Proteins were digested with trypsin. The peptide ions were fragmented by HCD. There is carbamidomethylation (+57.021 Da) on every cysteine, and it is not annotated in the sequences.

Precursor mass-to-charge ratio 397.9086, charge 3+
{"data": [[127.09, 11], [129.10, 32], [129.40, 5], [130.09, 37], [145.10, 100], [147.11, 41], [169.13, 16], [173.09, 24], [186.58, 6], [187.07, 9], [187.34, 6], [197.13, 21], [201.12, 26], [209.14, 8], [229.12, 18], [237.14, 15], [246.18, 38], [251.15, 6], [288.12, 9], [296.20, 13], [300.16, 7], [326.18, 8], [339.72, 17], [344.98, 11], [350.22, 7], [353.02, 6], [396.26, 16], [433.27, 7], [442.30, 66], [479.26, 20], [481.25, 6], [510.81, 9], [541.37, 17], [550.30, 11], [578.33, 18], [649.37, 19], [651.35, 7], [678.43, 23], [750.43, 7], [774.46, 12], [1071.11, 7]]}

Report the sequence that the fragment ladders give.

The neutral mass of the precursor (m/z 397.9086, 3+) is 1190.704 Da.

y series | from C-terminus | start H2O + H+ (19.018):
y1 147.11: +128.09 = K
y2 246.18: +99.07 = V
y4 442.30: +196.12 = tentatively P + V, order unknown
y5 541.37: +99.07 = V
y6 678.43: +137.06 = H
Last y ion to MH+: 513.28 = a gap (residues unknown)

Starting from a proton (1.007), the b series reads from the N-terminus:
b2 173.09: +172.08 = tentatively A + T, order unknown
b3 288.12: +115.03 = D
b? 651.35: +363.23 = a gap (residues unknown)

Between the cleavages of b 288.12 and y 678.43, by the precursor mass: 226.17 = maybe L/I + L/I

So far the sequence reads {172.08}D{226.17}HV{196.12}VK, with masses in place of the unread parts.

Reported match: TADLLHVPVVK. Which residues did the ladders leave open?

TA weighs 172.085, for the gap of 172.08.
LL weighs 226.168, for the gap of 226.17.
PV weighs 196.121, for the gap of 196.12.
Whole peptide: calculated 1190.702 Da, measured 1190.704.

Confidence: 99%
Ions assigned: y1 = 147.11, y2 = 246.18, y4 = 442.30, y5 = 541.37, y6 = 678.43, y6^2 = 339.72, y7^2 = 396.26, b2 = 173.09, b3 = 288.12, b6 = 651.35, b6^2 = 326.18, y1-18 = 129.10, y1-17 = 130.09, a2 = 145.10, int(VP-28) = 169.13, int(AD) = 187.07, int(VP) = 197.13, int(DL-28) = 201.12, int(HV-28) = 209.14, int(DL) = 229.12, int(HV) = 237.14, int(LH) = 251.15, int(VPV) = 296.20, int(ADL) = 300.16, int(LHV) = 350.22, int(DLLH) = 479.26